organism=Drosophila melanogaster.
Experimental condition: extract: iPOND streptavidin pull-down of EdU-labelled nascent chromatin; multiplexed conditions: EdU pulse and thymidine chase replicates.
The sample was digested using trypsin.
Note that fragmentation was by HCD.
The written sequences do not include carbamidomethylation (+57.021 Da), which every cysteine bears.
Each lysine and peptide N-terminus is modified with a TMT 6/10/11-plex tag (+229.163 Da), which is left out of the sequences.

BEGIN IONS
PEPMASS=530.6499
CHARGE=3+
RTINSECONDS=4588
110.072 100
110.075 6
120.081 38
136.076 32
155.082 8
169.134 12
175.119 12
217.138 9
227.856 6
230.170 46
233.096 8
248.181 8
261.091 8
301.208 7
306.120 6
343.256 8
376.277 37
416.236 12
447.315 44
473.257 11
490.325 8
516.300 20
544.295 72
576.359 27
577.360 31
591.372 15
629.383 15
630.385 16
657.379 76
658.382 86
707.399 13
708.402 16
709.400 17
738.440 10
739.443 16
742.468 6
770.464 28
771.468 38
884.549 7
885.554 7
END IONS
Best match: ADGALLLMEAK, very strong
Formula: C65[13C]8H126N14[15N]2O20S | Monoisotopic mass: 1588.9264 Da | Mass error: +0.9 ppm | Explained intensity: 44% | Bonds covered: 10 of 10 | Protein: ATP synthase subunit b, mitochondrial (ATPsynB, Q94516) | Location: 150-160 | Taxon: Drosophila melanogaster | Measured neutral mass: 1588.928 Da | Order taken from the database: none
Peak annotations:
tag ion 230.170
b1 301.208
y1 376.277
b2 416.236
y2 447.315
b3 473.257
a4 516.300
b4 544.295
y3 576.359
a5 629.383
b5 657.379
y4 707.399
a6 742.468
b6 770.464